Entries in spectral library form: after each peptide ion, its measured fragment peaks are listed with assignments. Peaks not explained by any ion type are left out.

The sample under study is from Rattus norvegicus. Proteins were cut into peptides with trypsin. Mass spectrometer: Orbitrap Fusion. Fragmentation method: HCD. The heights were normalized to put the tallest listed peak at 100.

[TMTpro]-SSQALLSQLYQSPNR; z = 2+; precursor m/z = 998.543
-----
[175.119,69] = y1
[305.215,100] = cleaved tag
[364.251,15] = a1
[369.188,38] = y3-NH3
[386.215,42] = y3
[392.247,68] = b1
[456.220,35] = y4-NH3
[473.247,43] = y4
[479.279,23] = b2
[579.342,16] = a3
[601.305,16] = y5
[607.338,58] = b3
[650.378,19] = a4
[678.375,87] = b4
[791.458,69] = b5
[877.453,15] = y7
[904.543,31] = b6
[990.037,25] = parent-NH3 2+
[990.533,41] = parent-NH3 2+ isotope
[1092.543,39] = y9
[1119.635,16] = b8
[1205.628,25] = y10
[1206.626,33] = y10 isotope
-----
Assignment confidence: confident, 99%

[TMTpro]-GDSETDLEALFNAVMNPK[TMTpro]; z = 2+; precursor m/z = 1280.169
-----
[120.081,3] = Imm-F
[262.118,4] = internal FN
[305.215,22] = cleaved tag
[333.156,4] = internal FNA
[446.239,5] = internal ALFN
[451.320,25] = y1
[477.263,24] = b2
[548.373,100] = y2
[644.407,4] = y3-H2O
[662.416,20] = y3
[665.343,5] = a4
[693.337,9] = b4
[793.455,12] = y4
[892.522,6] = y5
[909.412,31] = b6
[963.563,6] = y6
[1022.495,9] = b7
[1151.537,15] = b8
[1222.575,14] = b9
[1335.664,8] = b10
[1336.667,8] = b10 isotope
-----
Assignment confidence: confident, 99%

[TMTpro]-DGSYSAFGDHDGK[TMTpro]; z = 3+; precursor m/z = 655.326
-----
[120.081,34] = Imm-F
[136.076,23] = Imm-Y
[225.098,10] = internal DH-CO
[253.093,34] = internal DH
[305.215,31] = cleaved tag
[310.115,9] = internal GDH
[320.124,7] = internal FGD
[380.717,50] = y4 2+
[420.242,27] = b1
[425.141,11] = internal GDHD
[438.231,10] = y5 2+
[451.320,29] = y1
[466.742,15] = y6 2+
[477.263,8] = b2
[508.341,100] = y2
[536.299,6] = a3
[540.276,16] = y7 2+
[546.284,7] = b3-H2O
[564.295,35] = b3
[575.794,7] = y8 2+
[623.368,80] = y3
[699.362,11] = a4
[727.357,27] = b4
[728.819,12] = b11 2+
[760.427,23] = y4
[772.869,8] = y12 2+
[786.395,7] = a5
[796.379,27] = b5-H2O
[814.390,31] = b5
[857.434,9] = a6
[867.416,15] = b6-H2O
[885.427,37] = b6
[932.475,17] = y6
[1032.495,12] = b7
[1079.542,10] = y7
[1089.517,6] = b8
[1150.575,8] = y8
[1204.542,31] = b9
-----
Assignment confidence: confident, 99%

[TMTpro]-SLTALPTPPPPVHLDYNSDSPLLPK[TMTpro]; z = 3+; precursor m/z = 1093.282
-----
[136.076,4] = Imm-Y
[211.144,4] = internal LP
[305.215,18] = cleaved tag
[391.234,4] = internal PPPV
[392.247,14] = b1
[451.320,52] = y1
[488.287,9] = internal PPPPV
[505.331,6] = b2
[548.373,100] = y2
[606.379,16] = b3
[625.346,4] = internal PPPPVH
[659.406,5] = b4-H2O
[661.457,12] = y3
[677.415,47] = b4
[762.505,5] = a5
[790.500,58] = b5
[806.973,6] = b13 2+
[871.594,9] = y5
[921.026,4] = b15 2+
[958.627,7] = y6
[970.589,7] = b7-H2O
[988.600,20] = b7
[1145.623,4] = y18 2+
-----
Assignment confidence: confident, 99%